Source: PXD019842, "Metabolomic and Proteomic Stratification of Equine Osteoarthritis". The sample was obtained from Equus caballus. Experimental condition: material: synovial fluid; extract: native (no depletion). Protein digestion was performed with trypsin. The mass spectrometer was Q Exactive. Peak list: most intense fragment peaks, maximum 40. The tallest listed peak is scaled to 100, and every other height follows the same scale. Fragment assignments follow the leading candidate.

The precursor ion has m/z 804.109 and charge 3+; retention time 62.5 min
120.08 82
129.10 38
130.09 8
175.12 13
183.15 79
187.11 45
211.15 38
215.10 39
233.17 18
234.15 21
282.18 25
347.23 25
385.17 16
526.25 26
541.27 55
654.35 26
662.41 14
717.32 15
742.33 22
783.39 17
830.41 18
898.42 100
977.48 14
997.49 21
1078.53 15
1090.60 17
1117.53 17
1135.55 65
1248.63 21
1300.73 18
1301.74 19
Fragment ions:
234.15,y2 +SK
347.23,y3 +L
662.41,y6 +TTI
1090.60,y10
1300.73,y12 +PL
541.27,b5
654.35,b6 +L
783.39,b7 +E
898.42,b8 +D
997.49,b9 +V
130.09,y1-NH3
129.10,a1
282.18,int PLA
385.17,int PTAD
526.25,int PLAED
1301.74,y12 iso1
Best match: [+57.0215]-VPTADLEDVLPLAEDITTILSK
Posterior probability: 40%
Neutral mass: 2409.305 Da